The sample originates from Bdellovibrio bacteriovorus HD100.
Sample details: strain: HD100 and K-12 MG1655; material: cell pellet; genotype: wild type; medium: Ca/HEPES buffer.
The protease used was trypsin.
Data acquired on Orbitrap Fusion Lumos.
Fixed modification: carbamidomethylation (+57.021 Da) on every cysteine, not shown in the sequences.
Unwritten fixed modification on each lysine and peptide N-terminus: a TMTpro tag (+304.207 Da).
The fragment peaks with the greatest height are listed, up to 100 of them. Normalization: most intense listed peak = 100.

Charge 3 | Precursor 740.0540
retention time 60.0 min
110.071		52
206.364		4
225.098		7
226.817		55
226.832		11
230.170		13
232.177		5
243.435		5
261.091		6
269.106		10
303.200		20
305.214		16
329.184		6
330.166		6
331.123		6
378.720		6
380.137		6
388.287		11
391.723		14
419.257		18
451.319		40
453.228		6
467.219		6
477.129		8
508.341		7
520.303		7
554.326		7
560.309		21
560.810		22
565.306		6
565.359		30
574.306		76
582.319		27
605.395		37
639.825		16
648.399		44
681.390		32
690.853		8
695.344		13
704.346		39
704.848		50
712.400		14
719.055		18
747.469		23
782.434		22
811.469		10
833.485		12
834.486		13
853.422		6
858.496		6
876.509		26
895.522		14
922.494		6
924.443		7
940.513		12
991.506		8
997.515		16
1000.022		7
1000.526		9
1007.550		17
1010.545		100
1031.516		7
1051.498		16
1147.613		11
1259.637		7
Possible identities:
1. NYVTLDHMEVM[+15.9949]NK - confident
Formula: C84[13C]14H158N20[15N]4O29S2; Calculated mass: 2217.1419 Da; Share of listed intensity explained: 64%; Protein: Molybdopterin oxidoreductase (Bd1609, Q6MML8); Location: 285-297
Assignments: 110.071 is Imm-H, 261.091 is int(ME), 269.106 is int(HM), 305.214 is cleaved tag, 330.166 is int(TLD), 419.257 is b1, 451.319 is y1, 554.326 is a2, 565.306 is b7-H2O^2, 565.359 is y2, 574.306 is b7^2, 582.319 is b2, 639.825 is b8^2, 648.399 is y3-CH4SO, 681.390 is b3, 695.344 is b9-H2O^2, 704.346 is b9^2, 704.848 is b9^2 13C, 712.400 is y3, 747.469 is y4-CH4SO, 782.434 is b4, 811.469 is y4, 876.509 is y5-CH4SO, 895.522 is b5, 922.494 is y5-H2O, 940.513 is y5, 1007.550 is y6-CH4SO, 1010.545 is b6, 1147.613 is b7, 1259.637 is y8-CH4SO